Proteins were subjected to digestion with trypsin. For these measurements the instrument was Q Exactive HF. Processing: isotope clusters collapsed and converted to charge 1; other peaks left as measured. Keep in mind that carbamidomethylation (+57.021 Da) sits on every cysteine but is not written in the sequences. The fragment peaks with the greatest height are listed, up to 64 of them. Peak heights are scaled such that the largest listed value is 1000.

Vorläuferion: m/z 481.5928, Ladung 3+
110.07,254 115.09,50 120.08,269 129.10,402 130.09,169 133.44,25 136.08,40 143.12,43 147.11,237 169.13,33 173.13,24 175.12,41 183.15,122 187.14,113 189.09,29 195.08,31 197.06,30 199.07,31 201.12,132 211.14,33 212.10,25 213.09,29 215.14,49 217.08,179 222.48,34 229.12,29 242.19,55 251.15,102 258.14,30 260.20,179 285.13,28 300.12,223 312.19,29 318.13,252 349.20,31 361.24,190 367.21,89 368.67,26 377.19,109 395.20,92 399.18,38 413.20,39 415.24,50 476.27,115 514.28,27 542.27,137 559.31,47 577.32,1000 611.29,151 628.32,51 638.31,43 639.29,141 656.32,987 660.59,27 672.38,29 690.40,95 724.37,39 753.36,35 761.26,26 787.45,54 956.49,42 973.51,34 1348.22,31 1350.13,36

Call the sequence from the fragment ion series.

The neutral mass is 1441.757 Da for the 3+ precursor at m/z 481.5928.

y ladder, read from the C-terminal end, beginning with water plus a proton (19.018):
y1 147.11: +128.09 = K
y2 260.20: +113.09 = L/I
y3 361.24: +101.04 = T
y4 476.27: +115.03 = D
y5 577.32: +101.05 = T
y6 690.40: +113.08 = L/I
y7 787.45: +97.05 = P
Whole peptide (MH+) minus the last y ion: 655.31 = a gap that this step does not resolve

b series read N-terminus first; origin at a proton (1.007):
b? 258.14: +257.13 = a mass that would fit A + W, or E + K, or R + T
b? 395.20: +137.06 = H
b? 542.27: +147.07 = F
b? 656.32: +114.05 = N
b? 753.36: +97.04 = P

Combined: [257.13]HFNPLTDTLK. These steps give only the mass of each gap. Read L as L or I.

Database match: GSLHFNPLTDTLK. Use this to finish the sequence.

GSL accounts for the 257.13 gap (calc. 257.138).
The peptide's calculated mass is 1441.757 Da.

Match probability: 0.99
Interpreted peaks:
- y1, 147.11
- y2, 260.20
- y3, 361.24
- y4, 476.27
- y5, 577.32
- y6, 690.40
- y7, 787.45
- b3, 258.14
- b4, 395.20
- b5, 542.27
- b6, 656.32
- b7, 753.36
- b7 2+, 377.19
- y1-H2O, 129.10
- y1-NH3, 130.09
- y2-H2O, 242.19
- y5-H2O, 559.31
- y6-H2O, 672.38
- b6-H2O, 638.31
- b6-NH3, 639.29
- b7-NH3 2+, 368.67
- a4, 367.21
- a5, 514.28
- a6, 628.32
- internal SL-CO, 173.13
- internal PL-CO, 183.15
- internal LT-CO, 187.14
- internal TD-CO, 189.09
- internal TD-H2O, 199.07
- internal SL, 201.12
- internal PL, 211.14
- internal NP, 212.10
- internal LT, 215.14
- internal TD, 217.08
- internal LH, 251.15
- internal HF, 285.13
- internal TDT-H2O, 300.12
- internal PLT, 312.19
- internal TDT, 318.13
- internal HFN, 399.18
- imm. H, 110.07
- imm. F, 120.08